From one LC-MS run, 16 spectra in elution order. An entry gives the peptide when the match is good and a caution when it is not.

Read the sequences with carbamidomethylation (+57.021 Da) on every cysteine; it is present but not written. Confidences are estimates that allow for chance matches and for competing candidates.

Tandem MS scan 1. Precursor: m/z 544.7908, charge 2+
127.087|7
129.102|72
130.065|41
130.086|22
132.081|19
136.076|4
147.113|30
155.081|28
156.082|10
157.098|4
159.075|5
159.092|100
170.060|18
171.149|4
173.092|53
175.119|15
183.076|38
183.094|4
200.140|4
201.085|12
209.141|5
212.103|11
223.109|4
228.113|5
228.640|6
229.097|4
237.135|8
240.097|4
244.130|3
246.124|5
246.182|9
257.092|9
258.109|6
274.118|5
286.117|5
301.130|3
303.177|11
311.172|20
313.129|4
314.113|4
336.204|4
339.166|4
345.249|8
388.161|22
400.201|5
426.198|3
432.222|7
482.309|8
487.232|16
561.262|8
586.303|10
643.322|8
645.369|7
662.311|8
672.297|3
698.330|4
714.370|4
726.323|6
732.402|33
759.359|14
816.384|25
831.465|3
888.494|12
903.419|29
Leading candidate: EAGVSYHVVK (99%)
Modified residues: none | Order taken from the database: E1-A2
Assigned peaks: y1-H2O+ at 129.102, a2+ at 173.092, b2-H2O+ at 183.076, y6+ at 732.402, y1+ at 147.113, y1-NH3+ at 130.086, SYH internal at 388.161, VSYH internal at 487.232, b2+ at 201.085, y8+ at 888.494, y2+ at 246.182, y4+ at 482.309, y3+ at 345.249, y5+ at 645.369, b3+ at 258.109, b7-H2O+ at 726.323, YHV internal at 400.201, imm. Y at 136.076, HVV internal at 336.204, b4-H2O+ at 339.166, b3-H2O+ at 240.097, GVS internal at 244.130, y7+ at 831.465, b5-H2O+ at 426.198

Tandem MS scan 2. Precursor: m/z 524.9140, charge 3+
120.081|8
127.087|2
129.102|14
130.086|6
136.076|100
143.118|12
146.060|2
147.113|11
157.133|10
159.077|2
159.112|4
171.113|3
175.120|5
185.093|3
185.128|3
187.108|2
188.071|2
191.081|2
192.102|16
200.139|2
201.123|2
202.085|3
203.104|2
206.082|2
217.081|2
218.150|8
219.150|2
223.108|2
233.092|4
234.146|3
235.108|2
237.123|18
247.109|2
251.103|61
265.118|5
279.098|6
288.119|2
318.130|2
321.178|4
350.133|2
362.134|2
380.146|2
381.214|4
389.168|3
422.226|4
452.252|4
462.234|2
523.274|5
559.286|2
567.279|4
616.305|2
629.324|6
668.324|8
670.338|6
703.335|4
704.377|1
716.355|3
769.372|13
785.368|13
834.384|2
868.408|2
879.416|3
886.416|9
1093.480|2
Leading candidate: AIASHCVMSGPASER (90%)
Modified residues: only the fixed ones | Order taken from the database: A1-I2, A3-H5, C6-V7, A12-E14
Assigned peaks: a2+ at 157.133, y1+ at 175.120, y7+ at 703.335, b2+ at 185.128, y4-NH3++ at 223.108, y5+ at 559.286, y8+ at 834.384, y6+ at 616.305, y4+ at 462.234, y10+ at 1093.480
Another precursor seems to contribute: YTDFTTSSK, 2+, precursor 525.24. Ions: y1+ at 147.113, y2+ at 234.146, b2+ at 265.118, y3+ at 321.178, b3+ at 380.146, y4+ at 422.226, y5+ at 523.274, y7+ at 785.368, y8+ at 886.416

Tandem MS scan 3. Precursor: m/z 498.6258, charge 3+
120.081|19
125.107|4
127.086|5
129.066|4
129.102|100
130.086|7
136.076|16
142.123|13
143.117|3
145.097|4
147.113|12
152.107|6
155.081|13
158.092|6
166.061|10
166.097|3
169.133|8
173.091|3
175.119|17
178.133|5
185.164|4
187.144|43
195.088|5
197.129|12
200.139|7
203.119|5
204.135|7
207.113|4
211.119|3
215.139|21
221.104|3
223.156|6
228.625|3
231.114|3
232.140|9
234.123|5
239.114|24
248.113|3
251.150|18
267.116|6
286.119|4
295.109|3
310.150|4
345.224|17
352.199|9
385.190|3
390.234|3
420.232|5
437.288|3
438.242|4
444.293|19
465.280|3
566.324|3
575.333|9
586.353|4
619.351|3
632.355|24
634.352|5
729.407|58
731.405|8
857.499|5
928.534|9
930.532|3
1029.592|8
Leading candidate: LTIHTAKPGMVIGR (99%)
Modified residues: none | Order taken from the database: L1-T2, I3-H4
Assigned peaks: y7+ at 729.407, a2+ at 187.144, HT internal at 239.114, y6+ at 632.355, b2+ at 215.139, y4+ at 444.293, IH internal at 251.150, y1+ at 175.119, y3+ at 345.224, PG internal at 155.081, b2-H2O+ at 197.129, y5+ at 575.333, TIH internal at 352.199, y2+ at 232.140, y9+ at 928.534, y10+ at 1029.592, AK internal at 200.139, y1-NH3+ at 158.092, IH-CO internal at 223.156, PG-CO internal at 127.086, MV-CO internal at 203.119, y8+ at 857.499, PGM internal at 286.119, HTA internal at 310.150, TA-CO internal at 145.097, HTAK internal at 438.242, HT-H2O internal at 221.104, HT-CO internal at 211.119, TA internal at 173.091, b4+ at 465.280, MV internal at 231.114, b6-H2O+ at 619.351, a4+ at 437.288, b5+ at 566.324, PGMV internal at 385.190

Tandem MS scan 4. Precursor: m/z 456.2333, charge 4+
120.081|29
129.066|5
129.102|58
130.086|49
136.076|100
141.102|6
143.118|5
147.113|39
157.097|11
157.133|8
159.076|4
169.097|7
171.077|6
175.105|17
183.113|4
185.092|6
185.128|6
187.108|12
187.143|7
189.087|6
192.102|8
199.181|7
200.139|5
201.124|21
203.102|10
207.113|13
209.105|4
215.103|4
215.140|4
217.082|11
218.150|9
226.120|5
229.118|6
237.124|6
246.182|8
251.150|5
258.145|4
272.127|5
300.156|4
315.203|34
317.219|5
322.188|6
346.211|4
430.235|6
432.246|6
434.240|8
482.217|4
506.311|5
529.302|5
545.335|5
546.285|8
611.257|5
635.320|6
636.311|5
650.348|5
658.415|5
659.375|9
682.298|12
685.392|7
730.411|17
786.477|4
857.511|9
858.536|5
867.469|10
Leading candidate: TDVYEHLHAAGVVDPAK (90%)
Modified residues: none | Order taken from the database: T1-D2, V3-A10, G11-V12
Assigned peaks: imm. Y at 136.076, y1-H2O+ at 129.102, y1-NH3+ at 130.086, y1+ at 147.113, y3+ at 315.203, y2-NH3+ at 201.124, b2+ at 217.082, y2+ at 218.150, y7+ at 685.392, y4+ at 430.235, LHA internal at 322.188, a2+ at 189.087, y2-H2O+ at 200.139, y5+ at 529.302

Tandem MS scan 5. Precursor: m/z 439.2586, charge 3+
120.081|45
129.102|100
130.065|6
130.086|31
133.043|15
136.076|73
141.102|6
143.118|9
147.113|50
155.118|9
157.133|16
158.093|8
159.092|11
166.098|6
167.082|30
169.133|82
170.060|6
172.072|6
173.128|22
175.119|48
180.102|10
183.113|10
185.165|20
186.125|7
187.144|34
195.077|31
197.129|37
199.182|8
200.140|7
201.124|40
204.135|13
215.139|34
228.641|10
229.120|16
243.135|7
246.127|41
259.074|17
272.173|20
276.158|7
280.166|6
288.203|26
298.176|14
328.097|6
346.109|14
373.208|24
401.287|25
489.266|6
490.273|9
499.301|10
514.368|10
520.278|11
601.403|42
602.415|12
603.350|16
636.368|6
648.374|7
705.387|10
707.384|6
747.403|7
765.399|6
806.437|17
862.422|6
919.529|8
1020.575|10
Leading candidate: VPVTITGKFPEK (99%)
Modified residues: none | Order taken from the database: V1-P2
Assigned peaks: y1-H2O+ at 129.102, a2+ at 169.133, y1+ at 147.113, imm. F at 120.081, b2+ at 197.129, y1-NH3+ at 130.086, y3+ at 373.208, y7+ at 806.437, PVT internal at 298.176, y4+ at 520.278, y9+ at 1020.575, y6+ at 705.387, y8+ at 919.529, y2+ at 276.158, y5+ at 648.374, PVT-H2O internal at 280.166

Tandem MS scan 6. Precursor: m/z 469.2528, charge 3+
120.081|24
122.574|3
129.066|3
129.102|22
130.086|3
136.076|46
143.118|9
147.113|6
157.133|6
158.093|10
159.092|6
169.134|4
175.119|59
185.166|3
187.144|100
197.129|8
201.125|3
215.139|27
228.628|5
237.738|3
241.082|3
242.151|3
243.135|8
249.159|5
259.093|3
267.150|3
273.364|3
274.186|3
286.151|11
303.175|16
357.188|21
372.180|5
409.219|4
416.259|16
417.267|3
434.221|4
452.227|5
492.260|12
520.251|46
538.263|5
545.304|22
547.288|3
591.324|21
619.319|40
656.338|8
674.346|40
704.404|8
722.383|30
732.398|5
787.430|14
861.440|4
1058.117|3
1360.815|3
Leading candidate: RAEYVIEEIQR (99%)
Modified residues: none | Order taken from the database: R1-E3
Assigned peaks: y1+ at 175.119, imm. Y at 136.076, b4+ at 520.251, y5+ at 674.346, b5+ at 619.319, IE-CO internal at 215.139, y4+ at 545.304, a5+ at 591.324, b3+ at 357.188, y2+ at 303.175, y3+ at 416.259, y6+ at 787.430, y2-NH3+ at 286.151, y1-NH3+ at 158.093, IE internal at 243.135, y5-H2O+ at 656.338, a6+ at 704.404, b6+ at 732.398, b7+ at 861.440, EE-H2O internal at 241.082, EE internal at 259.093, IQ internal at 242.151

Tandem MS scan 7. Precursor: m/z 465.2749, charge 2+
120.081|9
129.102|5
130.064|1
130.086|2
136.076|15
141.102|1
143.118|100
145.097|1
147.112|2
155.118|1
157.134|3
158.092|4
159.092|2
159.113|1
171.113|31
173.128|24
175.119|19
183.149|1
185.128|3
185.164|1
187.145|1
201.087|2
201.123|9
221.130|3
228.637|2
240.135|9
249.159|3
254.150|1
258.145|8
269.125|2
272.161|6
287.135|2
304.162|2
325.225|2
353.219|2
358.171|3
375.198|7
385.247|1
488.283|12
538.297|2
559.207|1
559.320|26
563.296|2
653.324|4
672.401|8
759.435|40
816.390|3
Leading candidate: AVSLALAER (99%)
Modified residues: none | Order taken from the database: A1-V2
Assigned peaks: a2+ at 143.118, y7+ at 759.435, b2+ at 171.113, y5+ at 559.320, SL-CO internal at 173.128, y1+ at 175.119, y4+ at 488.283, SL internal at 201.123, b3-H2O+ at 240.135, y6+ at 672.401, b3+ at 258.145, y3+ at 375.198, SLA internal at 272.161, y1-NH3+ at 158.092, LA internal at 185.128, y3-NH3+ at 358.171, LA-CO internal at 157.134, b4-H2O+ at 353.219, y2-NH3+ at 287.135, AE internal at 201.087, y2+ at 304.162, SLA-H2O internal at 254.150, SLAL internal at 385.247

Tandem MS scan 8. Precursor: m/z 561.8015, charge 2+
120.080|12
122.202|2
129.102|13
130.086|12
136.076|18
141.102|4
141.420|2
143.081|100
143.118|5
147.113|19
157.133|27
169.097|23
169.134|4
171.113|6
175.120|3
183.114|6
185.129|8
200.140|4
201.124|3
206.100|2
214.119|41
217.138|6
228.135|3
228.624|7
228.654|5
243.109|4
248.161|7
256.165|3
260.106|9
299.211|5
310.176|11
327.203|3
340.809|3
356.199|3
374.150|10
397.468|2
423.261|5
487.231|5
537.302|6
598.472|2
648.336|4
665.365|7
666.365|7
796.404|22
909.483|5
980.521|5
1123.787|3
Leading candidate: AAALMQNLYK (99%)
Modified residues: none | Order taken from the database: none
Assigned peaks: b2+ at 143.081, b3+ at 214.119, AL-CO internal at 157.133, y6+ at 796.404, y1+ at 147.113, imm. Y at 136.076, y1-H2O+ at 129.102, y1-NH3+ at 130.086, y2+ at 310.176, MQN internal at 374.150, MQ internal at 260.106, AL internal at 185.129, y5+ at 665.365, y4+ at 537.302, y3+ at 423.261, LMQN internal at 487.231, y7+ at 909.483, y8+ at 980.521, NL-CO internal at 200.140, y5-NH3+ at 648.336, QN internal at 243.109, AAL internal at 256.165, NL internal at 228.135, b4+ at 327.203

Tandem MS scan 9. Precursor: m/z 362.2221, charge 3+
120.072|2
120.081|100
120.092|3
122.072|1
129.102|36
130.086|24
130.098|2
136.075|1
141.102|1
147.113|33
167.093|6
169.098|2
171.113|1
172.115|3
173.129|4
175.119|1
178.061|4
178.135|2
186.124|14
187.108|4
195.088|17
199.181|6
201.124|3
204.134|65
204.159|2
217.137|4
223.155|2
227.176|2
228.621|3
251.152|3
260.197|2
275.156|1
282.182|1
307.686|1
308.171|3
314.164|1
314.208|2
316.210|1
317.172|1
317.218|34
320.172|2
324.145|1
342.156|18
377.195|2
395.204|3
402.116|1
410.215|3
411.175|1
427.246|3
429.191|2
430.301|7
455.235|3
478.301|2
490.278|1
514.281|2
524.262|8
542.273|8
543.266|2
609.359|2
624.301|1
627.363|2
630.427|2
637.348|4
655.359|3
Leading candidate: FGHISLILGK (99%)
Modified residues: none | Order taken from the database: F1-H3
Assigned peaks: imm. F at 120.081, y2+ at 204.134, y1-H2O+ at 129.102, y3+ at 317.218, y1+ at 147.113, y1-NH3+ at 130.086, b3+ at 342.156, GH internal at 195.088, y2-H2O+ at 186.124, b5-H2O+ at 524.262, b5+ at 542.273, y4+ at 430.301, LI-CO internal at 199.181, GH-CO internal at 167.093, b6-H2O+ at 637.348, y2-NH3+ at 187.108, IS-CO internal at 173.129, b6+ at 655.359, GHIS internal at 395.204, IS internal at 201.124, b4+ at 455.235, a4+ at 427.246, HI internal at 251.152, GHI internal at 308.171, LI internal at 227.176, a6+ at 627.363, HI-CO internal at 223.155, ISL internal at 314.208, a5+ at 514.281, LG internal at 171.113, a3+ at 314.164, b3-H2O+ at 324.145

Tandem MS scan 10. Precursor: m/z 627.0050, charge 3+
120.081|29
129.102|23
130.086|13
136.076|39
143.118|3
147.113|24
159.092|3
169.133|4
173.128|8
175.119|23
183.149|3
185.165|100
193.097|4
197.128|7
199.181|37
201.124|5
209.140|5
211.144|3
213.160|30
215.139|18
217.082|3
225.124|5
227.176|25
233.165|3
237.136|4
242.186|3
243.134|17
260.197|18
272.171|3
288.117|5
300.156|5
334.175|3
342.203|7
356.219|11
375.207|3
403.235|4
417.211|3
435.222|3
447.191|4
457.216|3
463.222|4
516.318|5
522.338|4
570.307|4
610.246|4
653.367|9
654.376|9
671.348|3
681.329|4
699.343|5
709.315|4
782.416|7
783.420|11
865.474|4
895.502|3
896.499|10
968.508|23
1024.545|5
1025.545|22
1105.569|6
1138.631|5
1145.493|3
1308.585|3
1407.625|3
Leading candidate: VIELGYVHPAYDYVLK (90%)
Modified residues: none | Order taken from the database: V1-I2, L4-V7, P9-V14
Assigned peaks: a2+ at 185.165, imm. Y at 136.076, b2+ at 213.160, y1+ at 147.113, y1-H2O+ at 129.102, y8+ at 968.508, IE-CO internal at 215.139, y2+ at 260.197, IE internal at 243.134, y1-NH3+ at 130.086, IEL internal at 356.219, y6-H2O+ at 782.416, b3+ at 342.203, y9+ at 1105.569, IE-H2O internal at 225.124, ELG internal at 300.156, VH-CO internal at 209.140, PAYD internal at 447.191, PAYDYV internal at 709.315, VH internal at 237.136, ELGY internal at 463.222, LGY internal at 334.175, GYVH internal at 457.216, y2-H2O+ at 242.186

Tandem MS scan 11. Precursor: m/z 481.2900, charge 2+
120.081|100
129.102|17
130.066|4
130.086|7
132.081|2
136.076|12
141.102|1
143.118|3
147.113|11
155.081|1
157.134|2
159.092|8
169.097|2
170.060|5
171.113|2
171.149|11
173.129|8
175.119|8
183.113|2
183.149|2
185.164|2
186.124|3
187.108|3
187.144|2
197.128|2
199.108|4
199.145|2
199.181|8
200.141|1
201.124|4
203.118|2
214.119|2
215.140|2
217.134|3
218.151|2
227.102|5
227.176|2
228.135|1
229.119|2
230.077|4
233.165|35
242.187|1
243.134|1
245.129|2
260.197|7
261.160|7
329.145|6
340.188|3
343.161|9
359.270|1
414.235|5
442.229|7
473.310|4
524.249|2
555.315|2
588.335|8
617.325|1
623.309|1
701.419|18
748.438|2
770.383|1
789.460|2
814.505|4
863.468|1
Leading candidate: LIDFVLNK (50%) / another sequence or form (50%)
Assigned peaks: imm. F at 120.081, b6+ at 701.419, y1-H2O+ at 129.102, y1+ at 147.113, a2+ at 199.181, b5+ at 588.335, y1-NH3+ at 130.086, y2+ at 261.160, y4+ at 473.310, ID-CO internal at 201.124, b2+ at 227.176, ID internal at 229.119, LN internal at 228.135, LN-CO internal at 200.141

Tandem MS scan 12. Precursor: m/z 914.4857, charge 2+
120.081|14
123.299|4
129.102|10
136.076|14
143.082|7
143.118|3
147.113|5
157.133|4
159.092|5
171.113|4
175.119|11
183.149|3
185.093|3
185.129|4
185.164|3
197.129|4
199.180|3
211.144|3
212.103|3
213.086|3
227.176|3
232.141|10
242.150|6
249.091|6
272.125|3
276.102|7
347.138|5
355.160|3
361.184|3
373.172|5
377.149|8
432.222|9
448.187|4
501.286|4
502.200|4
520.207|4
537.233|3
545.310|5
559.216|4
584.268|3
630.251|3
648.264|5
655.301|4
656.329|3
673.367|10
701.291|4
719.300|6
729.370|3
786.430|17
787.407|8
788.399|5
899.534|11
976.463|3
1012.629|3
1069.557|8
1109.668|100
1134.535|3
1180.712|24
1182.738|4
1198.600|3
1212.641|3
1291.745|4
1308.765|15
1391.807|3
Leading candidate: AAETM(ox)QAPIIIQIAEGR (99%)
Modified residues: oxidation on M5 | Order taken from the database: P8-I9
Assigned peaks: y10+ at 1109.668, y11+ at 1180.712, y12+ at 1308.765, y1+ at 175.119, y8+ at 899.534, y6+ at 673.367, y2+ at 232.141, y4+ at 432.222, TM(ox)Q internal at 377.149, M(ox)Q internal at 276.102, b2+ at 143.082, b7+ at 719.300, TM(ox) internal at 249.091, IQ internal at 242.150, M(ox)QA internal at 347.138, y5+ at 545.310, b6+ at 648.264, b4+ at 373.172, b7-CH4SO+ at 655.301, b5+ at 520.207, TM(ox)QA internal at 448.187, y12-NH3+ at 1291.745, IA internal at 185.129, b5-H2O+ at 502.200, IA-CO internal at 157.133, b7-H2O+ at 701.291, b4-H2O+ at 355.160, y3+ at 361.184, b3+ at 272.125, PI internal at 211.144, II internal at 227.176, PI-CO internal at 183.149, II-CO internal at 199.180, b6-H2O+ at 630.251, b6-CH4SO+ at 584.268, y13-CH4SO+ at 1391.807

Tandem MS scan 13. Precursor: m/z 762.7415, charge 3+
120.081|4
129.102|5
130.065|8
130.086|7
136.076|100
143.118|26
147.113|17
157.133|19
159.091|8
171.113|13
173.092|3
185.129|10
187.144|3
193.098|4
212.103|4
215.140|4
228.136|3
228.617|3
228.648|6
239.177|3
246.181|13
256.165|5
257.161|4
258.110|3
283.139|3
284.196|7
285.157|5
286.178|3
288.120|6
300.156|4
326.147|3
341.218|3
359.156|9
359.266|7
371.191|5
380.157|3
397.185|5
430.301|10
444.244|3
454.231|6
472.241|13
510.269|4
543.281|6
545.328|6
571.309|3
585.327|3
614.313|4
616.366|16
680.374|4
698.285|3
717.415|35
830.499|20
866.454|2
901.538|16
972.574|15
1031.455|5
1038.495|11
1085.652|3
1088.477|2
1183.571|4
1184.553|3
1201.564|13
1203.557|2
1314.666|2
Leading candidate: GIIGGPNAWDGYLAAITADALVK (99%)
Modified residues: none | Order taken from the database: G1-I2, G5-A8, D10-G11
Assigned peaks: imm. Y at 136.076, y7+ at 717.415, a2+ at 143.118, y8+ at 830.499, LA-CO internal at 157.133, y1+ at 147.113, y9+ at 901.538, y6+ at 616.366, y10+ at 972.574, y2+ at 246.181, b12+ at 1201.564, b2+ at 171.113, b11+ at 1038.495, LA internal at 185.129, y4+ at 430.301, TADA internal at 359.156, imm. W at 159.091, y1-NH3+ at 130.086, b3+ at 284.196, y3+ at 359.266, y5+ at 545.328, TAD internal at 288.120, y1-H2O+ at 129.102, LAA internal at 256.165, ADAL internal at 371.191, b8+ at 680.374, IT internal at 215.140, DAL internal at 300.156, PN internal at 212.103, y11+ at 1085.652, TA internal at 173.092, IT-CO internal at 187.144, IGG internal at 228.136, PNA internal at 283.139, ADA internal at 258.110, b4+ at 341.218, AIT internal at 286.178, GGPN internal at 326.147, b9+ at 866.454

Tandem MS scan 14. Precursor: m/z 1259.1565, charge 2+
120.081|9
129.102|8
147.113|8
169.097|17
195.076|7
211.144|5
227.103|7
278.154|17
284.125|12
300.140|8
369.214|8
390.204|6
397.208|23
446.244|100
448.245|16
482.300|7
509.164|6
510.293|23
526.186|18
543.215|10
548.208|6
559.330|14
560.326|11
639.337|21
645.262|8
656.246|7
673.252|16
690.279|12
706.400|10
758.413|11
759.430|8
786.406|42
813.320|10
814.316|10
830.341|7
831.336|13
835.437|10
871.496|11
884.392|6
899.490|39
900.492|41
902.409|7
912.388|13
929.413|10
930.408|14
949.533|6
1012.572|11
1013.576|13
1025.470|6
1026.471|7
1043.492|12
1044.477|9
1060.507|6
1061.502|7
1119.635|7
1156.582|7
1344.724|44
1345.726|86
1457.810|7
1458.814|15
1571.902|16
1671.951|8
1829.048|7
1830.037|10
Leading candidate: AADGNNFGTVLIPEGLIEFIPAMK (90%)
Modified residues: none | Order taken from the database: A1-N6, G8-L11, P13-I17, P21-A22
Assigned peaks: y4+ at 446.244, y12+ at 1344.724, PEGLI internal at 510.293, IPEG internal at 397.208, PEGLIE internal at 639.337, b6-NH3+ at 526.186, y2+ at 278.154, b7-NH3+ at 673.252, y5+ at 559.330, b9-NH3+ at 831.336, b7+ at 690.279, PEG internal at 284.125, b6+ at 543.215, y6+ at 706.400, y7+ at 835.437, b10-H2O+ at 929.413, imm. F at 120.081, y1-H2O+ at 129.102, y1+ at 147.113, PAM internal at 300.140, b9-H2O+ at 830.341, b11+ M+1 at 1061.502, y13+ at 1457.810, IEF internal at 390.204, b11+ at 1060.507

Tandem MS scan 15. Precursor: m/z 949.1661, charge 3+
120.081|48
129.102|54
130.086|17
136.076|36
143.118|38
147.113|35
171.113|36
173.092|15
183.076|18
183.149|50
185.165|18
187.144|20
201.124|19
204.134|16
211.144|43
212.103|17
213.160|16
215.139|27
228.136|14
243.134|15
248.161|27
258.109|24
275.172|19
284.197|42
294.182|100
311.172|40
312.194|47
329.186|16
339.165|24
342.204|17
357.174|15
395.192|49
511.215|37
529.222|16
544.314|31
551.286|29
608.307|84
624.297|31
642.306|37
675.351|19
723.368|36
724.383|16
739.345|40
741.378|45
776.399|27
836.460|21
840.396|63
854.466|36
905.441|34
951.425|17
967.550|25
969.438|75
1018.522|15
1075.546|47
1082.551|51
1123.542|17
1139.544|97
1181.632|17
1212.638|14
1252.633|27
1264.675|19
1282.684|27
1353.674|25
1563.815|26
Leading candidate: EAGVGDIVLLDVTPLTLGIETMGGVM(ox)TK (99%)
Modified residues: oxidation on M26 | Order taken from the database: E1-G3, G5-D6, D11-V12, P14-L15, G18-I19, G24-V25
Assigned peaks: TPL-H2O internal at 294.182, y11+ at 1139.544, y6+ at 608.307, y9+ at 969.438, y8+ at 840.396, y1-H2O+ at 129.102, PL-CO internal at 183.149, y3+ at 395.192, TPL internal at 312.194, y11-CH4SO+ at 1075.546, b8+ at 741.378, PL internal at 211.144, LGI internal at 284.197, y7+ at 739.345, LG-CO internal at 143.118, b7+ at 642.306, b6-H2O+ at 511.215, b8-H2O+ at 723.368, b9+ at 854.466, LG internal at 171.113, y1+ at 147.113, y9-CH4SO+ at 905.441, b7-H2O+ at 624.297, y5+ at 551.286, y8-CH4SO+ at 776.399, LT internal at 215.139, y2+ at 248.161, y12+ at 1252.633, b13+ at 1282.684, y15+ at 1563.815, b10+ at 967.550, y13+ at 1353.674, b3+ at 258.109, b4-H2O+ at 339.165, b9-H2O+ at 836.460, LT-CO internal at 187.144, y7-CH4SO+ at 675.351, b13-H2O+ at 1264.675, VT internal at 201.124, IV-CO internal at 185.165, b2-H2O+ at 183.076, LLD internal at 342.204, y1-NH3+ at 130.086, b12+ at 1181.632, y9-H2O+ at 951.425, b6+ at 529.222, IV internal at 213.160, b4+ at 357.174, a2+ at 173.092, y10-CH4SO+ at 1018.522, IE internal at 243.134, AGV internal at 228.136

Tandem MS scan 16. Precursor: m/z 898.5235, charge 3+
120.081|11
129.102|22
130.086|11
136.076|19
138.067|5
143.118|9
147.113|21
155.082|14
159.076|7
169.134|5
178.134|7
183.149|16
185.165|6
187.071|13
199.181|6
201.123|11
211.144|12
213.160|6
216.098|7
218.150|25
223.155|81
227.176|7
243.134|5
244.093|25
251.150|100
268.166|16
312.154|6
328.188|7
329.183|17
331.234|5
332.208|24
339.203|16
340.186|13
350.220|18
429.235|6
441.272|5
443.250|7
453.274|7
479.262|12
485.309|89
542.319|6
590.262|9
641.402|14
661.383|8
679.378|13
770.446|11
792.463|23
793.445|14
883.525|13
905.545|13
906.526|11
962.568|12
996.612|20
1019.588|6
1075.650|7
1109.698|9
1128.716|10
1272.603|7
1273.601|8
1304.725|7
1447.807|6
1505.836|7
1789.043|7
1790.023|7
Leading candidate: HLVESLLIGLLSDGHILLEGVPGLAK (99%)
Modified residues: none | Order taken from the database: H1-L2, S5-L6, S12-G14, G20-V21, P22-G23
Assigned peaks: b2+ at 251.150, y5+ at 485.309, a2+ at 223.155, y2+ at 218.150, b3-H2O+ at 332.208, b7+ at 792.463, y1-H2O+ at 129.102, y1+ at 147.113, y10+ at 996.612, b3+ at 350.220, PGLA internal at 339.203, PGL internal at 268.166, y7+ at 641.402, PG internal at 155.082, y9+ at 883.525, b8+ at 905.545, EG internal at 187.071, b6+ at 679.378, b9+ at 962.568, b4+ at 479.262, y2-NH3+ at 201.123, y8+ at 770.446, y1-NH3+ at 130.086, y11+ at 1109.698, EG-CO internal at 159.076, b8++ at 453.274, y15+ at 1505.836, LL internal at 227.176, ESLL internal at 443.250, b10+ at 1075.650, LVES internal at 429.235, LV internal at 213.160, b14+ at 1447.807, LV-CO internal at 185.165, LL-CO internal at 199.181, LE internal at 243.134, y3+ at 331.234

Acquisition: The peptides come from proteins digested with trypsin. Run on Q Exactive HF, fragmented with HCD.